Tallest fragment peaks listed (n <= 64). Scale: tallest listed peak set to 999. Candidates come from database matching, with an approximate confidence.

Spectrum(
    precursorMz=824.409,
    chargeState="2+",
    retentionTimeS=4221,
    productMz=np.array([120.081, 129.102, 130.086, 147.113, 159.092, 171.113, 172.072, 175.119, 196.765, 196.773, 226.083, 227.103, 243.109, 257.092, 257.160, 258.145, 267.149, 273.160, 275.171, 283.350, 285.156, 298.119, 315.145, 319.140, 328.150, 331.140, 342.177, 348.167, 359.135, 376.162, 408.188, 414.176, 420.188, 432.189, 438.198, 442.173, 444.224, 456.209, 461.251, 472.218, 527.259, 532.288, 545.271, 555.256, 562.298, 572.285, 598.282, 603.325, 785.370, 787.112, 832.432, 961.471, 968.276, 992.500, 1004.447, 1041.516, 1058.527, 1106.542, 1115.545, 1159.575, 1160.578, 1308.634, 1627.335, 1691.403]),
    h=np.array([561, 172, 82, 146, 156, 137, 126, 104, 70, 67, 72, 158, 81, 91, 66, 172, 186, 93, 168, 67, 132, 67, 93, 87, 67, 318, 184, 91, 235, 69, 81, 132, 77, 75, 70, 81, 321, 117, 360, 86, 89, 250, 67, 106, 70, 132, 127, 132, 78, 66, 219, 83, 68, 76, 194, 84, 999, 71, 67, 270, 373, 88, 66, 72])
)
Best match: LGNGFTPETQAAWQK
Assignment confidence: confident, 99%
Elemental formula: C74H110N20O23 | Intensity explained: 67% | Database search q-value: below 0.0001 | Observed mass: 1646.803 Da
Fragment annotation: immonium F (120.081), y1-18 (129.102), y1-17 (130.086), y1 (147.113), immonium W (159.092), b2 (171.113), int GN (172.072), int PE (227.103), a3 (257.160), y2-17 (258.145), b3-18 (267.149), y2 (275.171), b3 (285.156), int WQ (315.145), int NGF (319.140), int TPE (328.150), b4 (342.177), int GNGF (376.162), int NGFT (420.188), y3-17 (444.224), int PETQ (456.209), y3 (461.251), b5-17 (472.218), y4 (532.288), b6-18 (572.285), int PETQAA (598.282), y5 (603.325), y7 (832.432), y8 (961.471), y9 (1058.527), y10 (1159.575), y10 13C (1160.578)

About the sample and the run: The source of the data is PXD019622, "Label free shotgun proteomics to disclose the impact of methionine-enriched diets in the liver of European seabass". Species sampled: Dicentrarchus labrax. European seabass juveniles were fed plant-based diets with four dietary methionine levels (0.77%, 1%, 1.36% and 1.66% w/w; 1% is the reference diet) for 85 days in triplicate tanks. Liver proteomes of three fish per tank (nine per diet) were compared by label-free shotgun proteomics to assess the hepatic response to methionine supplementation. Recorded for this sample: material: liver; time: 85 days of feeding. For digestion, trypsin was used. MS used: Q Exactive.